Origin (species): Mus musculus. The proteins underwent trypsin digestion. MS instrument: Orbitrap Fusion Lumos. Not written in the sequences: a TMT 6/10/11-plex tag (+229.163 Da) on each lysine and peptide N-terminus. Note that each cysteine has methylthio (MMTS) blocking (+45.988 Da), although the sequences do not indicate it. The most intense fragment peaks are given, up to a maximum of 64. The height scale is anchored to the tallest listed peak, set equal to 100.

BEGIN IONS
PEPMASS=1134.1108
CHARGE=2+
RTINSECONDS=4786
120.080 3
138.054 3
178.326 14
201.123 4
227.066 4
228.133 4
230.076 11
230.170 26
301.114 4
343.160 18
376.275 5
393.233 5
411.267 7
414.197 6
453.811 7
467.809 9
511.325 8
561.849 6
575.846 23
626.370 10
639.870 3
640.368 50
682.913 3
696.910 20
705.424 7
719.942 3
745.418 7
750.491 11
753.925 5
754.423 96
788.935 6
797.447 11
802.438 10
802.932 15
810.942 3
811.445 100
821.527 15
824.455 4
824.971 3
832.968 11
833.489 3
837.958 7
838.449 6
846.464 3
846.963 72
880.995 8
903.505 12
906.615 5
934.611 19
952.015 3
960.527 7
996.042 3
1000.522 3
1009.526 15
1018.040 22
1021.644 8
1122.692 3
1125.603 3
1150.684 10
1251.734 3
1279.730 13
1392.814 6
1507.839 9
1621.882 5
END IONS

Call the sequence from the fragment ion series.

The precursor at m/z 1134.1108 with charge 2+ has a neutral mass of 2266.207 Da.

We read the b series from the N-terminus, starting from a proton (1.007):
b1 393.233: +392.226 = Y with the terminal +229.16
b2 750.491: +357.258 = K(+229.16)
b3 821.527: +71.036 = A
b4 934.611: +113.084 = L/I
b5 1021.644: +87.033 = S
b6 1150.684: +129.040 = E
b7 1279.730: +129.046 = E
b8 1392.814: +113.084 = L/I
b9 1507.839: +115.025 = D
b10 1621.882: +114.043 = N
Delta mass, final b ion to full peptide (MH+ minus water): 627.32 = an open gap

That gives YKALSEELDN[627.32 Da]; these steps do not settle the rest. Mass does not tell L from I, so L stands for either.

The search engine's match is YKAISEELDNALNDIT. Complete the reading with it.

627.32: ALNDIT, 627.323 by calculation
Calculated mass 2266.210 Da; observed 2266.207 Da.

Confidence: confident, 99%
Annotated peaks: {"b1+": 393.233, "b2+": 750.491, "b3+": 821.527, "b4+": 934.611, "b5+": 1021.644, "b6+": 1150.684, "b7+": 1279.730, "b8+": 1392.814, "b8++": 696.910, "b9+": 1507.839, "b9++": 754.423, "b10+": 1621.882, "b10++": 811.445, "b11++": 846.963, "b12++": 903.505, "b13++": 960.527, "b14++": 1018.040, "b9-H2O++": 745.418, "b10-H2O++": 802.438, "b10-NH3++": 802.932, "b11-H2O++": 837.958, "b11-NH3++": 838.449, "b13-NH3++": 952.015, "b14-NH3++": 1009.526, "a4+": 906.615, "a6+": 1122.692, "a7+": 1251.734, "prec-NH3++": 1125.603, "internal-IS": 201.123, "internal-LN": 228.133, "internal-DN": 230.076, "internal-DNA": 301.114, "internal-LDN": 343.160, "internal-LDNA": 414.197, "tag ion": 230.170}